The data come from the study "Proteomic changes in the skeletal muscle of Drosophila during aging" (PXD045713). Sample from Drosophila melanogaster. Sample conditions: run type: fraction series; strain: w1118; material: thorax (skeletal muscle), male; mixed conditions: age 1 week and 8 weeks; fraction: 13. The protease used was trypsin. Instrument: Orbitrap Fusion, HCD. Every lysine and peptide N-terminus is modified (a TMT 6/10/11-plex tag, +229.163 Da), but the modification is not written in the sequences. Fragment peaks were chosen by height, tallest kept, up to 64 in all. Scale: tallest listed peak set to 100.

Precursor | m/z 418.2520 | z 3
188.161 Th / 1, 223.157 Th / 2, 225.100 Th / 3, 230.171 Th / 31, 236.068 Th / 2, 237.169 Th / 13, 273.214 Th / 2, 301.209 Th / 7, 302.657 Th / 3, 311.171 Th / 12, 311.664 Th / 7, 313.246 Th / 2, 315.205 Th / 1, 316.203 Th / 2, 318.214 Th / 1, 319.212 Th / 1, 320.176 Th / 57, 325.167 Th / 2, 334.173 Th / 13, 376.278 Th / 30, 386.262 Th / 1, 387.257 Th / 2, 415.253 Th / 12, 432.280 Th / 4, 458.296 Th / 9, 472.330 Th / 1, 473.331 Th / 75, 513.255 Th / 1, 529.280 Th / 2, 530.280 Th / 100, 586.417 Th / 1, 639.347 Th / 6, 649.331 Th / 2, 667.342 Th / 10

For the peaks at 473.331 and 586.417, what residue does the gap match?
Gap of 113.086 observed, consistent with residue mass 113.084 for leucine or isoleucine (L/I).

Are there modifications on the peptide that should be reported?
Negative.

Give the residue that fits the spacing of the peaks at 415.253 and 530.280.
Peak-to-peak difference 115.027; matches aspartate (D), residue mass 115.027.

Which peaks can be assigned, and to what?
376.278 = y1 +K, 473.331 = y2 +P, 237.169 = y2^2, 586.417 = y3 +L, 301.209 = b1 +A, 415.253 = b2 +N, 530.280 = b3 +D, 667.342 = b4 +H, 334.173 = b4^2, 513.255 = b3-NH3, 649.331 = b4-H2O, 325.167 = b4-H2O^2, 273.214 = a1, 387.257 = a2, 639.347 = a4, 230.171 = cleaved tag

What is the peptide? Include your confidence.
ANDHLPK - 99%

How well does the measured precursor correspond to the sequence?
The theoretical value, m/z 418.2520, yields a relative error of 0.0 ppm.

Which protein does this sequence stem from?
EG:103E12.2 protein (EG:103E12.2, Q9NF33), residues 71 to 77; number of other genes with the same peptide: 1.

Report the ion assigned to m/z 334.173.
That's b4^2 at m/z 334.173, in other words the first 4 residues (ANDH), charge 2+.

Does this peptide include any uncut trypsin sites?
Zero missed sites.